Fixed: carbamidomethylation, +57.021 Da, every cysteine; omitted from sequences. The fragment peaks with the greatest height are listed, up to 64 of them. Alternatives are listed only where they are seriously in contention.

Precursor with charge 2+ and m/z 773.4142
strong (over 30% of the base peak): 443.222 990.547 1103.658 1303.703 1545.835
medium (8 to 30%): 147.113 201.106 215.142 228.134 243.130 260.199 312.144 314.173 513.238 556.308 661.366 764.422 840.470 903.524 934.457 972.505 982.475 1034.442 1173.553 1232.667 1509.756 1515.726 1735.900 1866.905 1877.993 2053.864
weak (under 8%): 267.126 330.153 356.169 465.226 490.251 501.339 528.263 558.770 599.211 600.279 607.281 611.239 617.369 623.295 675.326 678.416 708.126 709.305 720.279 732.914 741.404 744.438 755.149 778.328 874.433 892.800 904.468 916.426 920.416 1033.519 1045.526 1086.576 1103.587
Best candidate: IEAELSEICAGILK
Confidence: 0.99
Molecular formula: C67H116N16O23S
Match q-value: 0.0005
Fragment matches: 147.113 -> y1; 260.199 -> y2; 501.339 -> y5; 661.366 -> y6; 990.547 -> y9; 1232.667 -> y11; 1303.703 -> y12; 243.130 -> b2; 314.173 -> b3; 443.222 -> b4; 556.308 -> b5; 1173.553 -> b11; 972.505 -> y9-H2O; 1086.576 -> y10-NH3; 215.142 -> a2; 764.422 -> precursor-H2O²⁺; 1545.835 -> precursor

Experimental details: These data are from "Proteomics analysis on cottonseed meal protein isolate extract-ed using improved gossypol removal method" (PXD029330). The material is from Gossypium hirsutum. Conditions of this sample: material: cottonseed meal protein isolate; treatment: gossypol removal (phosphoric acid in ethanol). Digestion: trypsin. Recorded on TripleTOF 6600.